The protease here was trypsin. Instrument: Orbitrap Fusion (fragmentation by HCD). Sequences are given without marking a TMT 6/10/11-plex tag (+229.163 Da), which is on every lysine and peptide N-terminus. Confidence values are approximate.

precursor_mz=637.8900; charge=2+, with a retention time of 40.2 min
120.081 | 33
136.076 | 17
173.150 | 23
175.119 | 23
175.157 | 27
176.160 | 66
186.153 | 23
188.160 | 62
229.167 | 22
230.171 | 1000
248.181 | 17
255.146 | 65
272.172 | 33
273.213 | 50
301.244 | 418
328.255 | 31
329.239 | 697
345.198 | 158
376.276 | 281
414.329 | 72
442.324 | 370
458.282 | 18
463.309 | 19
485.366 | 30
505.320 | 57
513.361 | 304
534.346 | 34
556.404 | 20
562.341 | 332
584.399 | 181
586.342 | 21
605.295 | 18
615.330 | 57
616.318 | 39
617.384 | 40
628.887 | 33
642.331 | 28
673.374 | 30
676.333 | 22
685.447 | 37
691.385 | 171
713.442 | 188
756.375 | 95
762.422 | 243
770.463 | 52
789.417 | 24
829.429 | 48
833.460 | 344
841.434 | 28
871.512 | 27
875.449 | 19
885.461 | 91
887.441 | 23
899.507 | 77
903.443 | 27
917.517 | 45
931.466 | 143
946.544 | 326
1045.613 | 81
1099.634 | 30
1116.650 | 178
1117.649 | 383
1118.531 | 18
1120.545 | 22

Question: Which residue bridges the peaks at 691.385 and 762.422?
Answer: The residue mass of alanine (A) is 71.037, which matches the gap of 71.037.

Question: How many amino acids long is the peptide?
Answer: A total of 8 residues.

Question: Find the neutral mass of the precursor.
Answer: In daltons, 1273.765, from (m/z − 1.00728) × 2.

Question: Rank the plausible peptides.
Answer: VIAAEGEK
Reliability: 0.99

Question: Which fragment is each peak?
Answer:
  230.171 intact tag
  301.244 a1+
  329.239 b1+
  376.276 y1+
  414.329 a2+
  442.324 b2+
  485.366 a3+
  505.320 y2+
  513.361 b3+
  556.404 a4+
  562.341 y3+
  584.399 b4+
  628.887 prec-H2O++
  673.374 y4-H2O+
  685.447 a5+
  691.385 y4+
  713.442 b5+
  762.422 y5+
  770.463 b6+
  833.460 y6+
  871.512 a7+
  899.507 b7+
  946.544 y7+